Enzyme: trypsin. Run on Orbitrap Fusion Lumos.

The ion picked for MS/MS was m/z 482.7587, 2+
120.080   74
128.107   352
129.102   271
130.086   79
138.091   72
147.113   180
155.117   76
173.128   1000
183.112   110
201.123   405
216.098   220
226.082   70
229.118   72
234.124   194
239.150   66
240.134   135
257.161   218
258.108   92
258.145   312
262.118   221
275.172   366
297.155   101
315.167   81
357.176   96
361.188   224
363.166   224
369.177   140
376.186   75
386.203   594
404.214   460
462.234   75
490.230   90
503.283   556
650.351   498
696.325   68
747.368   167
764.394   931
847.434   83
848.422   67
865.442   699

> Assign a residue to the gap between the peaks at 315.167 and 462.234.
Peak-to-peak difference 147.067; matches phenylalanine (F), residue mass 147.068.

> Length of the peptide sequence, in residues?
Residue count: 8.

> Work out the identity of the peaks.
| m/z | ion |
|---|---|
| 147.113 | y1 |
| 275.172 | y2 |
| 404.214 | y3 |
| 503.283 | y4 |
| 650.351 | y5 |
| 764.394 | y6 |
| 865.442 | y7 |
| 201.123 | b2 |
| 315.167 | b3 |
| 462.234 | b4 |
| 129.102 | y1-18 |
| 130.086 | y1-17 |
| 257.161 | y2-18 |
| 258.145 | y2-17 |
| 386.203 | y3-18 |
| 747.368 | y6-17 |
| 847.434 | y7-18 |
| 848.422 | y7-17 |
| 183.112 | b2-18 |
| 297.155 | b3-18 |
| 173.128 | a2 |
| 216.098 | int. TN |
| 229.118 | int. VE |
| 234.124 | int. NF-28 |
| 258.108 | int. EQ |
| 262.118 | int. NF |
| 357.176 | int. VEQ |
| 361.188 | int. NFV |
| 363.166 | int. TNF |
| 376.186 | int. FVE |
| 490.230 | int. NFVE |
| 120.080 | F immonium |

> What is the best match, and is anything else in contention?
VTNFVEQK (prob. 0.99)

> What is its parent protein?
Hypothetical lipoprotein (Fjoh_1393, A5FK44), residues 122 to 129.

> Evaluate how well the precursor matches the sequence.
Error in ppm: +0.3 (calculated m/z 482.7585).

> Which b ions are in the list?
b2, b3 and b4.